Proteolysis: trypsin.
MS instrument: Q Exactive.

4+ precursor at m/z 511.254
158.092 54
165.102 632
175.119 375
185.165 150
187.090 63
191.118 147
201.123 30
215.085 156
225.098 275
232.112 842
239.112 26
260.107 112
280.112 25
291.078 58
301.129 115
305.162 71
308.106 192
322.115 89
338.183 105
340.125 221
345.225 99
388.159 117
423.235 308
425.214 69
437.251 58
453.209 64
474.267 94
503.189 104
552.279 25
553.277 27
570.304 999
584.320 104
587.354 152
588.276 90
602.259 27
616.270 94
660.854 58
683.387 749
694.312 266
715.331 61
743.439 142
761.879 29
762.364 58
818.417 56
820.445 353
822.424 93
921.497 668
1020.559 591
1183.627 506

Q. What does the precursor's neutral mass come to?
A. The calculation (m/z − 1.00728) × 4 returns 2040.987 Da.

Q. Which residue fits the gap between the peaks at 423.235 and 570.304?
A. Peak-to-peak difference 147.069; matches phenylalanine (F), residue mass 147.068.

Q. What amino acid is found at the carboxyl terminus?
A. Arginine, written R.

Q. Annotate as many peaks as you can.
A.
158.092,y1-NH3
175.119,y1
201.123,VT internal
225.098,SH internal
232.112,C(+57.02)V-CO internal
239.112,TH internal
260.107,C(+57.02)V internal
280.112,a2
301.129,HY internal
305.162,y2-NH3
308.106,b2
322.115,DSH-H2O internal
338.183,VTH internal
340.125,DSH internal
388.159,SHY internal
423.235,y3
453.209,LDSH internal
503.189,DSHY internal
553.277,y4-NH3
570.304,y4
660.854,y10++
683.387,y5
761.879,y12++
818.417,y13++
820.445,y6
921.497,y7
1020.559,y8
1183.627,y9

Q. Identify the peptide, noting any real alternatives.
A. FC(+57.02)VLDSHYVTHLFTFR (99%)